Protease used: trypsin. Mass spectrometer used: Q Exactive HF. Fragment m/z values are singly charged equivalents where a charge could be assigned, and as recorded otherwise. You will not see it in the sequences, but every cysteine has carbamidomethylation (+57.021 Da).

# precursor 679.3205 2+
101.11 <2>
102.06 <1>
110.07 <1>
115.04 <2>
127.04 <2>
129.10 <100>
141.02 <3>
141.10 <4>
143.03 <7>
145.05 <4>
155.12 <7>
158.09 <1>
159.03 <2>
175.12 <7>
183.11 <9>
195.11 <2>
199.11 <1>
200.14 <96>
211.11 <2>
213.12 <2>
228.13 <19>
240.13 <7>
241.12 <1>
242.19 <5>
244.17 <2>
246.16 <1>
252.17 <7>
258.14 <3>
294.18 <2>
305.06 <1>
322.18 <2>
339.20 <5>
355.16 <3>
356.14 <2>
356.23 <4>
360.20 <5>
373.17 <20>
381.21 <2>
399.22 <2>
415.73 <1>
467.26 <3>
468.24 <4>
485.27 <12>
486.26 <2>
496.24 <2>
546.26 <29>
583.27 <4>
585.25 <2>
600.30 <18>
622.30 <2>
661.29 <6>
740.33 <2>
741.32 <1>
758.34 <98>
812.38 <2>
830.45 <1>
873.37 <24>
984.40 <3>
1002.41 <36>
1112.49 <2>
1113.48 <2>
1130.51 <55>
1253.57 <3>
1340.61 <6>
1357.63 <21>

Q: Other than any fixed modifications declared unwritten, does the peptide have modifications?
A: No, none.

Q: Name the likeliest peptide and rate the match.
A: NIKEDPDGENAR (prob. 0.99)

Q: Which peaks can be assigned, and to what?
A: [(101.11, "imm(K)"), (102.06, "imm(E)"), (158.09, "y1-NH3"), (175.12, "y1"), (200.14, "a2"), (211.11, "b2-NH3"), (228.13, "b2"), (240.13, "internal KE-H2O"), (242.19, "internal IK"), (246.16, "y2"), (258.14, "internal KE"), (339.20, "b3-NH3"), (355.16, "internal KED-H2O"), (356.23, "b3"), (360.20, "y3"), (373.17, "internal KED"), (467.26, "b4-H2O"), (468.24, "b4-NH3"), (485.27, "b4"), (486.26, "internal IKED"), (546.26, "y5"), (583.27, "b5-NH3"), (600.30, "b5"), (622.30, "y11(2+)"), (661.29, "y6"), (740.33, "y7-H2O"), (741.32, "y7-NH3"), (758.34, "y7"), (812.38, "b7"), (873.37, "y8"), (984.40, "y9-H2O"), (1002.41, "y9"), (1112.49, "b10"), (1113.48, "y10-NH3"), (1130.51, "y10"), (1357.63, "parent")]

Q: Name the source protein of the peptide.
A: Myelin expression factor 2 (Myef2, Q8C854), residues 163 to 174.

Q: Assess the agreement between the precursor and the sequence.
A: Using the theoretical m/z of 679.3208, one obtains an error of -0.4 ppm.

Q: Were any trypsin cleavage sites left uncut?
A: 1 missed: after K3.

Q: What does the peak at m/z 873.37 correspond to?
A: The ion y8 gives the peak at m/z 873.37; it corresponds to the last 8 residues (DPDGENAR), charge 1+.